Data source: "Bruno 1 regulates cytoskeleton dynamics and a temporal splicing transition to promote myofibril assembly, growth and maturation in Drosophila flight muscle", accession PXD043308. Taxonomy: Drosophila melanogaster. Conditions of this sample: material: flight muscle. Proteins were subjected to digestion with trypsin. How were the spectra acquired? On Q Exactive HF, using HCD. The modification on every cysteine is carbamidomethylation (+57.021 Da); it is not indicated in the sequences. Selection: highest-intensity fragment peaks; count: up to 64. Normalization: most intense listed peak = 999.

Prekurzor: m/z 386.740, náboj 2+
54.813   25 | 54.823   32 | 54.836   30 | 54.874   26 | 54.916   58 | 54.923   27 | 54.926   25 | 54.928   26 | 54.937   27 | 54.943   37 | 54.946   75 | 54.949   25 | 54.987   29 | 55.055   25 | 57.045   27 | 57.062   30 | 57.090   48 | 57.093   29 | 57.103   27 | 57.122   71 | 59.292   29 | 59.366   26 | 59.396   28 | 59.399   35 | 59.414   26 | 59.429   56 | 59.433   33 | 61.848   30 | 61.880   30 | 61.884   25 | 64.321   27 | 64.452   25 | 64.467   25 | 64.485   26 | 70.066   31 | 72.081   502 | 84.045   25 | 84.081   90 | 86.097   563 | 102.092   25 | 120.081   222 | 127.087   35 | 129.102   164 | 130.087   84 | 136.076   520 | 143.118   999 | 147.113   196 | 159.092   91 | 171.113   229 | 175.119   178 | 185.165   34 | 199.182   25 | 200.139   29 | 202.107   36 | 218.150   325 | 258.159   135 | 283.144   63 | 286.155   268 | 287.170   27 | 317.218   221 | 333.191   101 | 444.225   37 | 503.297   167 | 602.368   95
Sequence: GLVWVAK
Reliability: confident
Matched intensity: 63% | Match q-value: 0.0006 | Precursor neutral mass: 771.465 Da | Order not shown by the fragments: G1-L2
Peak annotations: immonium V = 72.081, immonium K-NH3 = 84.081, immonium L/I = 86.097, y1-H2O = 129.102, y1-NH3 = 130.087, a2 = 143.118, y1 = 147.113, immonium W = 159.092, b2 = 171.113, y2-H2O = 200.139, y2 = 218.150, VW-CO internal = 258.159, VW internal = 286.155, y3 = 317.218, y4 = 503.297, y5 = 602.368